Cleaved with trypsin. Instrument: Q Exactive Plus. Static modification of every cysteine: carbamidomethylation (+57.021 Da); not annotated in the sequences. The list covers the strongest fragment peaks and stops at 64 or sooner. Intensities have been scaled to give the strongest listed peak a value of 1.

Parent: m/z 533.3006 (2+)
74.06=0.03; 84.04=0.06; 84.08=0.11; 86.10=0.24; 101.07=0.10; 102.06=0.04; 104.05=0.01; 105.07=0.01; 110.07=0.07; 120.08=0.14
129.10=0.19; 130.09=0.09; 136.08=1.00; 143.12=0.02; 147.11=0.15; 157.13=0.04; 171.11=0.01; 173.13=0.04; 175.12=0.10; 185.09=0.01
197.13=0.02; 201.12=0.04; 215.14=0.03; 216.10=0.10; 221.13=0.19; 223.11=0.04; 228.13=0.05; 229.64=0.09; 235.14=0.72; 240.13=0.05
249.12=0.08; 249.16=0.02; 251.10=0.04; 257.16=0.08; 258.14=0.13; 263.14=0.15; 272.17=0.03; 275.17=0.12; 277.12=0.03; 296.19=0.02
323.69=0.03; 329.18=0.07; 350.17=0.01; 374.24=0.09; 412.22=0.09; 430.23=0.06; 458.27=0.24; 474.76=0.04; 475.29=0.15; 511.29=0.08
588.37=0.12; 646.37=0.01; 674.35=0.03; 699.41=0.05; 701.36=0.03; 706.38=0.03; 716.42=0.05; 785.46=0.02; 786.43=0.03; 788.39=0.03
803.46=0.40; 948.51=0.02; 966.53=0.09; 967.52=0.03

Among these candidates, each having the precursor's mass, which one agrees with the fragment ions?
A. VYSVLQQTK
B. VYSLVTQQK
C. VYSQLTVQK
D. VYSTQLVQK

Which one? C, VYSQLTVQK. b and y ions matched in the spectrum: 6 for A, 7 for B, 10 for C and 8 for D.

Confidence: firm
Identified fragments: 74.06 T immonium, 84.04 Q-NH3 immonium, 84.08 K-NH3 immonium, 86.10 L/I immonium, 101.07 Q immonium, 129.10 y1-H2O, 130.09 y1-NH3, 136.08 Y immonium, 147.11 y1, 173.13 internal TV-CO, 197.13 internal LT-H2O, 201.12 internal TV, 215.14 internal LT, 216.10 internal SQ, 223.11 internal YS-CO, 228.13 internal VQ, 235.14 a2, 251.10 internal YS, 257.16 y2-H2O, 258.14 y2-NH3, 263.14 b2, 275.17 y2, 329.18 internal SQL, 350.17 b3, 374.24 y3, 430.23 internal SQLT, 474.76 y8-H2O++, 475.29 y4, 588.37 y5, 674.35 b6-H2O, 699.41 y6-NH3, 716.42 y6, 785.46 y7-H2O, 786.43 y7-NH3, 803.46 y7, 948.51 y8-H2O, 966.53 y8